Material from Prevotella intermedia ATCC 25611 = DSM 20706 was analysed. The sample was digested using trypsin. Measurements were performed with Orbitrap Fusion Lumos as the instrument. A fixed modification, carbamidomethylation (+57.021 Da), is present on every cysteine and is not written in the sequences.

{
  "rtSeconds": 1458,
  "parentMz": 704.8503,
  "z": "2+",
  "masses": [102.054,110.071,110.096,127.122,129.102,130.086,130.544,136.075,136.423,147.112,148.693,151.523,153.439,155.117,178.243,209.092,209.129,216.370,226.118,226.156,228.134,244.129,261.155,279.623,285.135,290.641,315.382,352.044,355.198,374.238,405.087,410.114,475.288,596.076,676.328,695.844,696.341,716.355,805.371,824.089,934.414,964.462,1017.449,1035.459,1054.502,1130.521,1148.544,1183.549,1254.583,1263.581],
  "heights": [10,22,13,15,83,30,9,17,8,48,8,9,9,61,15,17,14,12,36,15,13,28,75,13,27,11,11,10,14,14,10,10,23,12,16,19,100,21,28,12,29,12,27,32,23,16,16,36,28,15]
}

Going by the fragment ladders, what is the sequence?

Neutral precursor mass: 1407.686 Da, from m/z 704.8503 at charge 2+.

Beginning at water plus a proton (19.018), read the y ions from the C-terminus:
y1 147.112: +128.094 = K
y2 261.155: +114.043 = N
y3 374.238: +113.083 = L/I
y4 475.288: +101.050 = T
y ion 1054.502: +579.214 = residues left unassigned
y ion 1183.549: +129.047 = E
y ion 1254.583: +71.034 = A
End of the y ladder to MH+: 154.11 = K with the terminal +26.02

For the b series, read from the N-terminus and start from a proton (1.007):
b1 155.117: +154.110 = K with the terminal +26.02
b2 226.156: +71.039 = A
b3 355.198: +129.042 = E
b ion 676.328: +321.130 = residues left unassigned
b ion 805.371: +129.043 = E
b ion 934.414: +129.043 = E
b ion 1035.459: +101.045 = T
b ion 1148.544: +113.085 = L/I
MH+ minus water minus the last b ion: 242.14 = a gap consistent with E + L/I, or K + N

From these steps alone: [Delta:H(2)C(2)]-KAE[321.130]EETLNK. Each L may be isoleucine.

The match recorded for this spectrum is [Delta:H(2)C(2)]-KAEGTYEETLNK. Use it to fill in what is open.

The gap of 321.130 is GTY, calculated 321.132.
The whole peptide comes to 1407.688 Da, against 1407.686 measured.

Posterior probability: 0.90
Labelled peaks:
102.05,imm E
127.12,a1
129.10,y1-H2O
130.09,y1-NH3
136.08,imm Y
147.11,y1
155.12,b1
209.13,b2-NH3
226.16,b2
228.13,int. LN
244.13,y2-NH3
261.16,y2
355.20,b3
374.24,y3
475.29,y4
676.33,b6
695.84,parent-H2O²⁺
696.34,parent-NH3²⁺
805.37,b7
934.41,b8
1017.45,b9-H2O
1035.46,b9
1054.50,y9
1148.54,b10
1183.55,y10
1254.58,y11